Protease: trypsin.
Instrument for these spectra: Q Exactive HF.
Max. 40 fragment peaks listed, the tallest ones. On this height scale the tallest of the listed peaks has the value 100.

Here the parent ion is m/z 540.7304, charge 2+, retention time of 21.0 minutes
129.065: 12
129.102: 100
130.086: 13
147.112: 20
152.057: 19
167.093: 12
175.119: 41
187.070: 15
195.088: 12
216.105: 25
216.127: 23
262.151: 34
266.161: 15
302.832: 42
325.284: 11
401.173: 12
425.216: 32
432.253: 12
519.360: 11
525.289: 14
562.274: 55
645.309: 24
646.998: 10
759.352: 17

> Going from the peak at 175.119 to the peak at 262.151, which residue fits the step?
Delta = 87.032; match: serine (S) (residue mass 87.032).

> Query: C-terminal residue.
Arginine, written R.

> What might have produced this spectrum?
AGENM[Oxidation]HYSR (very strong, 99%)

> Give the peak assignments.
m/z 129.065: b2
m/z 175.119: y1
m/z 262.151: y2
m/z 425.216: y3
m/z 562.274: y4
m/z 645.309: y5-CH4SO
m/z 759.352: y6-CH4SO